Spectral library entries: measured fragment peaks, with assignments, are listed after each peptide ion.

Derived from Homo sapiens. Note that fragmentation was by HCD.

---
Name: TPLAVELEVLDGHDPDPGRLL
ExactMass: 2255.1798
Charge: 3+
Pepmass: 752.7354
mz_array: [129.102, 171.113, 171.149, 183.149, 199.107, 199.144, 211.144, 229.118, 243.133, 256.128, 282.181, 294.181, 300.155, 310.114, 312.191, 342.202, 355.196, 372.176, 383.228, 413.238, 425.141, 471.243, 482.297, 538.225, 542.281, 555.360, 702.364, 767.440, 823.429, 882.469, 888.452, 973.005, 982.536, 1008.463, 1032.627, 1076.547, 1107.532, 1191.571, 1304.652, 1390.643]
intensity_array: [3, 18, 9, 11, 13, 6, 10, 5, 5, 4, 12, 9, 4, 5, 13, 5, 4, 5, 15, 4, 3, 5, 4, 4, 5, 100, 4, 29, 4, 5, 3, 4, 4, 4, 5, 6, 3, 7, 8, 4]
annotation: [null, "a2", null, "int. PL-CO", "b2", null, "int. PL", "int. VE", "int. EL", null, "int. PLA", "b3-H2O", "int. AVE", "int. DGH", "b3", "int. VEL", null, "int. ELE", "b4", "int. LAVE", "int. DGHD", "int. VELE", "b5", null, null, "y5", "y13^2+", "y7", "y15^2+", "y8", null, "y18^2+", null, null, null, "y10", null, "y11", "y12", null]
Chance of being right: 0.99